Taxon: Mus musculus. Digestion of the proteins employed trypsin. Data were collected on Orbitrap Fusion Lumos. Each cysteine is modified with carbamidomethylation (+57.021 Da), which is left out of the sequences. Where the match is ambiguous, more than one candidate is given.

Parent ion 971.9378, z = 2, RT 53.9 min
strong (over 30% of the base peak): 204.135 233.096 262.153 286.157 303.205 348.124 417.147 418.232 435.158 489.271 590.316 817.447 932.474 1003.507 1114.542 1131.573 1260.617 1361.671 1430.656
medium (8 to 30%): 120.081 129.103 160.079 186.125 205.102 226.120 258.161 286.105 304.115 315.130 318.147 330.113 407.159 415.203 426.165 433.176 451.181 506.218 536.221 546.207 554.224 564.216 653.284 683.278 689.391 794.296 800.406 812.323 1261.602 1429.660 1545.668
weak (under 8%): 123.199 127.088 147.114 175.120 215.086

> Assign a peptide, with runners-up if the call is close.
MTDSFTEQADQVTADVGK
Posterior probability: 99%

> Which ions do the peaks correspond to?
imm. F 120.08; y1-H2O 129.10; y1 147.11; y2-H2O 186.13; y2 204.14; a2 205.10; b2-H2O 215.09; b2 233.10; int TDS-H2O 286.11; y3 303.21; int TDS 304.12; int QAD 315.13; b3-H2O 330.11; b3 348.12; a4 407.16; b4-H2O 417.15; y4 418.23; b4 435.16; y5 489.27; b5-H2O 564.22; y6 590.32; b6 683.28; y7 689.39; b7 812.32; y8 817.45; y9 932.47; y10 1003.51; y11-NH3 1114.54; y11 1131.57; y12 1260.62; y13 1361.67

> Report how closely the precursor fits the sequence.
Calculated m/z: 971.9386; error: -0.8 ppm.